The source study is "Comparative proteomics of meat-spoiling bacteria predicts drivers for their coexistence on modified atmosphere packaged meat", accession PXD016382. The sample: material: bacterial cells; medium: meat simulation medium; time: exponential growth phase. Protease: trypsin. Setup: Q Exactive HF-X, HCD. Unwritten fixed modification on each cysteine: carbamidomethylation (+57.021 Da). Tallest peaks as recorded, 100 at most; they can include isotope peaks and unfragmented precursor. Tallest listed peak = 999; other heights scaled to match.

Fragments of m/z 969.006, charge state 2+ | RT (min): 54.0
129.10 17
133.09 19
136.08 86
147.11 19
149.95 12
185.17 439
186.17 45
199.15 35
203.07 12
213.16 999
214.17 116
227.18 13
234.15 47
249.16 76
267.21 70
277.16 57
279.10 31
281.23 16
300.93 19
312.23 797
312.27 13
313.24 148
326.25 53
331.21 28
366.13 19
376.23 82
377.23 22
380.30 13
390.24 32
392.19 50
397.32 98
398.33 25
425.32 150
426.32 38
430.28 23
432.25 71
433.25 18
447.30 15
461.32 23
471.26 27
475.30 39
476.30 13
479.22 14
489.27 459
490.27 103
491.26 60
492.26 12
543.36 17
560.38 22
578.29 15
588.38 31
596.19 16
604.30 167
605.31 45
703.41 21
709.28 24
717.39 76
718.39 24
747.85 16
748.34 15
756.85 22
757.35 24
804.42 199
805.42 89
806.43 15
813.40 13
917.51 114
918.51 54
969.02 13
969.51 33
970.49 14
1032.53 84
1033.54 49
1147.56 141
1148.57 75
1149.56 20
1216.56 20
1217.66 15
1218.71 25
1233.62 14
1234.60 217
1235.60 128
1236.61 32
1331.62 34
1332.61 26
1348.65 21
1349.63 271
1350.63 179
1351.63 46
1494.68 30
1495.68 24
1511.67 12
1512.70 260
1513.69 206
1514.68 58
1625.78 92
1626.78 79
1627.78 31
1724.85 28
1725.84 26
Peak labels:
147.11  y1
234.15  y2
432.25  y4
489.27  y5
604.30  y6
717.39  y7
804.42  y8
917.51  y9
1032.53  y10
1147.56  y11
1234.60  y12
1349.63  y13
1512.70  y14
756.85  y14^2
1625.78  y15
813.40  y15^2
1724.85  y16
213.16  b2
312.23  b3
425.32  b4
588.38  b5
703.41  b6
129.10  y1-18
471.26  y5-18
1331.62  y13-18
1494.68  y14-18
747.85  y14-18^2
185.17  a2
397.32  a4
199.15  int VV
203.07  int DS
249.16  int LY-28
277.16  int LY
279.10  int YD
366.13  int YDS
376.23  int VLY
392.19  int LYD
475.30  int VVLY
491.26  int VLYD
136.08  immonium Y
186.17  a2 iso1
214.17  b2 iso1
313.24  b3 iso1
377.23  int VLY iso1
398.33  a4 iso1
426.32  b4 iso1
433.25  y4 iso1
476.30  int VVLY iso1
490.27  y5 iso1
492.26  int VLYD iso1
605.31  y6 iso1
718.39  y7 iso1
757.35  y14^2 iso1
805.42  y8 iso1
806.43  y8 iso2
918.51  y9 iso1
1033.54  y10 iso1
1148.57  y11 iso1
1149.56  y11 iso2
1235.60  y12 iso1
1236.61  y12 iso2
1332.61  y13-18 iso1
1350.63  y13 iso1
1351.63  y13 iso2
1495.68  y14-18 iso1
1513.69  y14 iso1
1514.68  y14 iso2
1626.78  y15 iso1
1627.78  y15 iso2
1725.84  y16 iso1
Top hit: LVVLYDSN[Deamidated]DISLDGPTSK - 99%
Theoretical neutral mass: 1935.9677 Da
Share of listed intensity explained: 92%
Backbone bonds with an ion: 15 of 17
Observed mass: 1935.997 Da